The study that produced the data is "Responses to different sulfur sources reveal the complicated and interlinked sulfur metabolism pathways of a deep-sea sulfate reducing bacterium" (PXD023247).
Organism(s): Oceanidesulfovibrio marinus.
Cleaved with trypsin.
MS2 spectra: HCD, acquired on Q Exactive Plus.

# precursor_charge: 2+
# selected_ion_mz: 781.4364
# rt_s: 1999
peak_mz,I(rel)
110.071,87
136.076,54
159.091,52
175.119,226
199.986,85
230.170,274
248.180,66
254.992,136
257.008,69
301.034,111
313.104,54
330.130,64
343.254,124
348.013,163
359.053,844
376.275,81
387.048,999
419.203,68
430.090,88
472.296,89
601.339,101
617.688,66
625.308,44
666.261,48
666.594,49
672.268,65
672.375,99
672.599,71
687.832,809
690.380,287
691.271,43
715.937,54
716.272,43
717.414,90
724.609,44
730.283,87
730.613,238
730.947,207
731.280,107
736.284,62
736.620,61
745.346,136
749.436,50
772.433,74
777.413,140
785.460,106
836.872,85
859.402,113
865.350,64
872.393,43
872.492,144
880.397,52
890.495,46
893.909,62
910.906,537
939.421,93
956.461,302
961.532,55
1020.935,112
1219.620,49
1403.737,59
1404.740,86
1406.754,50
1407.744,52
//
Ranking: {"(tmt)-LEEALSPGC(cam)K(tmt)": "confident"}
Molecular formula: C62[13C]8H118N14[15N]2O21S
Monoisotopic mass: 1560.8587 Da
Mass error: -0.3 ppm
Backbone bonds with an ion: 7 of 9
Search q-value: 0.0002
Neutral mass: 1560.858 Da
Explained peaks:
y4	690.380
tag ion	230.170
b6	872.492
y5	777.413
b1	343.254
b5	785.460
b3	601.339
b4	672.375
b2	472.296
y1	376.275
precursor-H2O++	772.433
y7	961.532
y9	1219.620
y6	890.495